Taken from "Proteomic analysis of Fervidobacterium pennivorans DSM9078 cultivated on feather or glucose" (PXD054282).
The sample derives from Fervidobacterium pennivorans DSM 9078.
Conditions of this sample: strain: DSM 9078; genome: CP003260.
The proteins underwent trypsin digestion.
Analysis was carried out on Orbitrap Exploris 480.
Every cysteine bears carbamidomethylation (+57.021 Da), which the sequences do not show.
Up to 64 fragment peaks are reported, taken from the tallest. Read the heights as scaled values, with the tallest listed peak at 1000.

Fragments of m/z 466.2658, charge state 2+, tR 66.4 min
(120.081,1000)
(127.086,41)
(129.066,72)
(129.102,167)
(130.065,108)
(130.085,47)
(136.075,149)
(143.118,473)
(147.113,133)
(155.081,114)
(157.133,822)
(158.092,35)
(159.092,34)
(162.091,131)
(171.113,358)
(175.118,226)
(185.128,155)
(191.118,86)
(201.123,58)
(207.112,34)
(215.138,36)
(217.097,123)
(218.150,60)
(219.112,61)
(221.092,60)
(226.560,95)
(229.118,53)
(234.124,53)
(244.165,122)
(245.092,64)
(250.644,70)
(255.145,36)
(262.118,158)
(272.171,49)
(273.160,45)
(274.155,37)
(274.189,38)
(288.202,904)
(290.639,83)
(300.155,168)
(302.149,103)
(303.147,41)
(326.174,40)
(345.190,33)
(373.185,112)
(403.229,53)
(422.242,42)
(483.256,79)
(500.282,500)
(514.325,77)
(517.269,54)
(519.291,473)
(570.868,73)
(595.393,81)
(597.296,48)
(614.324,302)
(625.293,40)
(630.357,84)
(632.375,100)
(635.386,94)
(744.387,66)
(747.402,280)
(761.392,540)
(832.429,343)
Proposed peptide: AIDLPGFAK
How sure: near certain
Modifications: none; Formula: C44H70N10O12; Calculated mass: 930.5175 Da; Matched intensity: 36%; Bond coverage: 6 of 8; Protein match: Ferritin (Ferpe_0764, H9UBI8); Order taken from the database: A1-I2, G6-F7
Fragment matches: Imm-F (120.081), a2 (157.133), y5 (519.291), y7 (747.402), b3 (300.155), y1-H2O (129.102), b2 (185.128), y1 (147.113), int PGFA (373.185), int PGF (302.149), y6 (632.375), y2 (218.150), y2-NH3 (201.123), y1-NH3 (130.085), y4 (422.242)